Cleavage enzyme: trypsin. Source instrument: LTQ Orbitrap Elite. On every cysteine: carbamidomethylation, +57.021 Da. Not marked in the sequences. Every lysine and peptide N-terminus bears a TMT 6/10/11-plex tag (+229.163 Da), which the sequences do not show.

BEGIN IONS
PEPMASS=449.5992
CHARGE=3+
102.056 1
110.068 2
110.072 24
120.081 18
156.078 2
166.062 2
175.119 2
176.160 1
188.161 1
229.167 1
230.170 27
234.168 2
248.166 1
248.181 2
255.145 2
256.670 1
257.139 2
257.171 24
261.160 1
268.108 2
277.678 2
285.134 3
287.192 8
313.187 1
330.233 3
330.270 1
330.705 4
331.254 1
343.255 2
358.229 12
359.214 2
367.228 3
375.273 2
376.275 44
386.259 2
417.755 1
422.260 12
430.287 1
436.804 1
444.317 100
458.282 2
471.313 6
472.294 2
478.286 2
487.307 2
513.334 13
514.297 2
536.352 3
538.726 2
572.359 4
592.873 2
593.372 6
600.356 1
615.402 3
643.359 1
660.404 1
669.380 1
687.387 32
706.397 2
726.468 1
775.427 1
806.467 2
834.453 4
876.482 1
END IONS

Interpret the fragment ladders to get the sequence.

From precursor m/z 449.5992 and charge 3+, the neutral mass comes to 1345.776 Da.

y series, read from the C-terminus, beginning at water plus a proton (19.018):
y1 376.275: +357.257 = K(+229.16)
y2 513.334: +137.059 = H
y3 660.404: +147.070 = F
y4 775.427: +115.023 = D
y5 876.482: +101.055 = T
Difference between MH+ and the last y ion: 470.30 = a gap that may be L/I + Q, after taking off the terminal +229.16 (this step gives no order)

b ions read from the N-terminal end; the starting point is a proton (1.007):
b1 358.229: +357.222 = Q with the terminal +229.16
b2 471.313: +113.084 = L/I
b3 572.359: +101.046 = T
b4 687.387: +115.028 = D
b5 834.453: +147.066 = F
From the final b ion to the full peptide (MH+, water subtracted): 494.32 = a gap that may be H + K(+229.16) (this step gives no order)

Peptide match QLTDFHK; calc. mass 1345.776 Da. The ladders do not distinguish L from I.

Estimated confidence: 0.99
Fragment annotation: 110.072 = Imm-H | 120.081 = Imm-F | 230.170 = whole tag | 257.139 = int FH-CO | 257.171 = y2++ | 285.134 = int FH | 330.233 = a1+ | 330.705 = y3++ | 358.229 = b1+ | 376.275 = y1+ | 471.313 = b2+ | 513.334 = y2+ | 572.359 = b3+ | 660.404 = y3+ | 669.380 = b4-H2O+ | 687.387 = b4+ | 775.427 = y4+ | 834.453 = b5+ | 876.482 = y5+